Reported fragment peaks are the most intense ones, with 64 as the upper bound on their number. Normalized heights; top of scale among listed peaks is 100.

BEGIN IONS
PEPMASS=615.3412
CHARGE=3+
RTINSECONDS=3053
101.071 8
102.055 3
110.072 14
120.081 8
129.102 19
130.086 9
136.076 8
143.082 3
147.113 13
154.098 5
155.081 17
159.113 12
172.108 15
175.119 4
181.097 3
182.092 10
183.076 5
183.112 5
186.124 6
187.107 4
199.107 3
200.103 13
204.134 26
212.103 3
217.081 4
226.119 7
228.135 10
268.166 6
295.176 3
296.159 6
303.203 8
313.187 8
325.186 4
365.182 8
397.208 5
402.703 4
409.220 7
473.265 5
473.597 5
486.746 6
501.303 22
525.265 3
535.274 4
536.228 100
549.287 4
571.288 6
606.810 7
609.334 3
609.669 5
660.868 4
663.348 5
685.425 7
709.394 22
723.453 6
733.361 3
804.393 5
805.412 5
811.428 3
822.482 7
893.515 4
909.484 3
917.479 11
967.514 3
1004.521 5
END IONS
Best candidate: QALNPGLEQAHALPTVGK
Confidence: very high, 99%
Runners-up: none close
PTMs: none
Calculated mass: 1842.9952 Da
Backbone bonds with an ion: 11 of 17
Order not shown by the fragments: Q1-A2, G6-Q9, A12-L13, P14-T15
Annotated peaks: {"147.113": "y1", "204.134": "y2", "303.203": "y3", "501.303": "y5", "685.425": "y7", "822.482": "y8", "893.515": "y9", "660.868": "y13^2", "709.394": "y14^2", "200.103": "b2", "313.187": "b3", "129.102": "y1-H2O", "130.086": "y1-NH3", "186.124": "y2-H2O", "187.107": "y2-NH3", "182.092": "b2-H2O", "183.076": "b2-NH3", "295.176": "b3-H2O", "296.159": "b3-NH3", "409.220": "b4-H2O", "1004.521": "b10-H2O", "571.288": "b11-H2O^2", "606.810": "b12-H2O^2", "663.348": "b13-H2O^2", "101.071": "a1", "172.108": "a2", "609.334": "p-H2O^3", "609.669": "p-NH3^3", "155.081": "int. PG", "181.097": "int. PT-H2O", "199.107": "int. PT", "212.103": "int. NP", "228.135": "int. LN", "268.166": "int. PGL", "325.186": "int. LNP", "397.208": "int. PGLE", "525.265": "int. PGLEQ", "102.055": "Imm-E", "110.072": "Imm-H"}

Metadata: Sample source (organism): Drosophila melanogaster. The proteins underwent trypsin digestion. The peptide ions were fragmented by HCD; the mass spectrometer was Q Exactive.